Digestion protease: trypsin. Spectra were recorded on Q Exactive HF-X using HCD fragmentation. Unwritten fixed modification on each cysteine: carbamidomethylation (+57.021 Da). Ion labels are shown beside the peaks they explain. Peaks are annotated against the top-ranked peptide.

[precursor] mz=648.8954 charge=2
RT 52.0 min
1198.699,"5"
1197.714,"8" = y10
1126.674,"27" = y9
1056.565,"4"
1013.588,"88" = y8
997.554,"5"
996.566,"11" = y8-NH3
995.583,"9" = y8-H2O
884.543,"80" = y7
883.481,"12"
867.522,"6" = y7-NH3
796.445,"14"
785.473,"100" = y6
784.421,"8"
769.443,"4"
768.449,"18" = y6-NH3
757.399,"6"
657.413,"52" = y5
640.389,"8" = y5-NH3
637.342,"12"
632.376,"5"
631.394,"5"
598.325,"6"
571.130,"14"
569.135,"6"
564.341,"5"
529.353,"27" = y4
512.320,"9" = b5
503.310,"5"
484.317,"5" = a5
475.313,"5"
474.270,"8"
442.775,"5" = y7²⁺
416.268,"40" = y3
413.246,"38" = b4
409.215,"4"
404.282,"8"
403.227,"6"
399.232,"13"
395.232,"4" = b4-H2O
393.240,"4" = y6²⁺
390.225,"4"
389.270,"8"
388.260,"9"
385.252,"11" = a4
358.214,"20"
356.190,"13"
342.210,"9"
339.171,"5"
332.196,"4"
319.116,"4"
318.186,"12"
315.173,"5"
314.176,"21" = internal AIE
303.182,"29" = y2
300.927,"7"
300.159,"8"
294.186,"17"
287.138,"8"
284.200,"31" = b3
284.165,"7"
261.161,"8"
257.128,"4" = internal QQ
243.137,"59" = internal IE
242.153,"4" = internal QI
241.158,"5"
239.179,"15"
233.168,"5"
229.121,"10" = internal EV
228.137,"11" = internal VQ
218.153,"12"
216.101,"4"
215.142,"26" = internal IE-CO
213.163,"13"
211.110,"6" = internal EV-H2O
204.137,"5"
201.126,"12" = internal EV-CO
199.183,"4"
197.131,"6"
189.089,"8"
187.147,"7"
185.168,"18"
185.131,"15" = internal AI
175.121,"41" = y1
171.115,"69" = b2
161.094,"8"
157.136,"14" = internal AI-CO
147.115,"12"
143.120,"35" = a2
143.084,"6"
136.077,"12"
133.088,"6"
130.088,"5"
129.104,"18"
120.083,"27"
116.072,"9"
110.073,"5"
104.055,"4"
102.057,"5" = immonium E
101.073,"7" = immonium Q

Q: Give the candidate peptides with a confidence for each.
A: VAIEVQQILQR (firm)

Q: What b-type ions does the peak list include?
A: b2, b3, b4 and b5.